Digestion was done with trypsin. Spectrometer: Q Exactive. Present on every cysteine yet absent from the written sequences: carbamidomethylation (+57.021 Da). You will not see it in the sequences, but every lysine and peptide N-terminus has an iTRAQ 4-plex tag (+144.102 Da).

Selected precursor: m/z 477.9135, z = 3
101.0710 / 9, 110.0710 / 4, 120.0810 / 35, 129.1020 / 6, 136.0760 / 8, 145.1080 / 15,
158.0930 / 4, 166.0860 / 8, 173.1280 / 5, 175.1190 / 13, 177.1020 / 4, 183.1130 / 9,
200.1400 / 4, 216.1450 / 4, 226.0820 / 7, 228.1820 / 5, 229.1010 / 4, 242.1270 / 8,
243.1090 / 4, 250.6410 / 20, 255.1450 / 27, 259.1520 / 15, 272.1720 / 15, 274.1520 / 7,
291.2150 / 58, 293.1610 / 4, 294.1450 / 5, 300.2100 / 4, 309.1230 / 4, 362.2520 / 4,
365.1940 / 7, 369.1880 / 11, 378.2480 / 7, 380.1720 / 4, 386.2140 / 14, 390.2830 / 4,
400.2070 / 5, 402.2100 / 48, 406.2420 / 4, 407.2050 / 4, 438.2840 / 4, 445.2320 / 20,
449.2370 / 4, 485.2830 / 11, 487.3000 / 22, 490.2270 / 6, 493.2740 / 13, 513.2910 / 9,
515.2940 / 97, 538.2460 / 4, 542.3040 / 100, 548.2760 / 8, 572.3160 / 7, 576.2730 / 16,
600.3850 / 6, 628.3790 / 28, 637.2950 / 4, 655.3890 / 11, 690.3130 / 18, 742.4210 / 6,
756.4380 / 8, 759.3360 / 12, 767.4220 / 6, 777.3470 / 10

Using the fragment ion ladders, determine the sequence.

The precursor at m/z 477.9135 with charge 3+ has a neutral mass of 1430.719 Da.

The y-ion series, read from the C-terminus, with a start of 19.018 (water plus a proton):
y1 175.1190: +156.1012 = R
y2 272.1720: +97.0530 = P
y3 386.2140: +114.0420 = N
y4 485.2830: +99.0690 = V
y5 542.3040: +57.0210 = G
y6 655.3890: +113.0850 = L/I
y7 742.4210: +87.0320 = S
Going from the last y ion to the whole peptide (MH+): 689.30 = residues not identified by this step

Series: b; read from: N-terminus; start: a proton (1.007):
b1 259.1520: +258.1447 = N with the terminal +144.10
b2 445.2320: +186.0800 = W
b3 576.2730: +131.0410 = M
b4 690.3130: +114.0400 = N
b5 777.3470: +87.0340 = S

So the match is NWMNSLGVNPR, and its mass works out to 1430.721 Da. The ladders do not distinguish L from I.

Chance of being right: 0.99
Explained peaks:
  175.1190 y_1
  272.1720 y_2
  386.2140 y_3
  485.2830 y_4
  542.3040 y_5
  655.3890 y_6
  742.4210 y_7
  259.1520 b_1
  445.2320 b_2
  576.2730 b_3
  690.3130 b_4
  777.3470 b_5
  158.0930 y_1-NH3
  255.1450 y_2-NH3
  369.1880 y_3-NH3
  759.3360 b_5-H2O
  548.2760 a_3
  145.1080 cleaved tag